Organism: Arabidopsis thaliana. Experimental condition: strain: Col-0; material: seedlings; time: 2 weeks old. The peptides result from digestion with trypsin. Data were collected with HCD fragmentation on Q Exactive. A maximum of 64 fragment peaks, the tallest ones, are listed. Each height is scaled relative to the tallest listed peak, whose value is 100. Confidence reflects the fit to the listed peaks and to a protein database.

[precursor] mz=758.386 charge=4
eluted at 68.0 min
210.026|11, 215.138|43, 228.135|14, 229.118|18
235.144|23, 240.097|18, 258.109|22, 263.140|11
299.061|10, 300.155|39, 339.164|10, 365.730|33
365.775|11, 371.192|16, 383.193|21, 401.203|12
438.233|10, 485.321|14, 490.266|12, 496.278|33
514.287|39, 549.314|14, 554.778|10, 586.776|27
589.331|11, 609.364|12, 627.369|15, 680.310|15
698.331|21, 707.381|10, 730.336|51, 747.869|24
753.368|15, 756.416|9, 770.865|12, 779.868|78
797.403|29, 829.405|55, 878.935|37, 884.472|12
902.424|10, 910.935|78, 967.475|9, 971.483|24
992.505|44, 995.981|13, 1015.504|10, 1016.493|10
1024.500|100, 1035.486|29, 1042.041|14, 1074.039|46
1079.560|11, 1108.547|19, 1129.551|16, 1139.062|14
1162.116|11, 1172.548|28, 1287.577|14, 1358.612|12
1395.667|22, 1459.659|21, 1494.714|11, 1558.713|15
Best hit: TILDAIEQVGGIYVVTADHGNAEDM(ox)VKR
Probability: 0.99
Modifications: oxidation on M25
Elemental formula: C130H212N36O45S
Backbone bonds with an ion: 17 of 27
Measured neutral mass: 3029.515 Da
Fragment assignments:
215.138: b2
228.135: internal QV
229.118: internal LD
235.144: internal YV-CO
240.097: internal EQ-H2O
258.109: internal EQ
263.140: internal YV
300.155: internal LDA
371.192: internal IEQ
485.321: y4-CH4SO
496.278: b5-H2O
514.287: b5
549.314: y4
554.778: y10-CH4SO^2+
586.776: y10^2+
609.364: b6-H2O
627.369: b6
698.331: y13-CH4SO^2+
730.336: y13^2+
747.869: y14-CH4SO^2+
756.416: b7
770.865: y14-H2O^2+
779.868: y14^2+
797.403: y15-CH4SO^2+
829.405: y15^2+
878.935: y16-CH4SO^2+
884.472: b8
902.424: y16-NH3^2+
910.935: y16^2+
967.475: y17^2+
995.981: y18^2+
1015.504: y19-H2O^2+
1024.500: y19^2+
1035.486: y9
1074.039: y20^2+
1079.560: b11-H2O
1108.547: y10-CH4SO
1129.551: y21-NH3^2+
1172.548: y10
1287.577: y11
1358.612: y12
1395.667: y13-CH4SO
1459.659: y13
1558.713: y14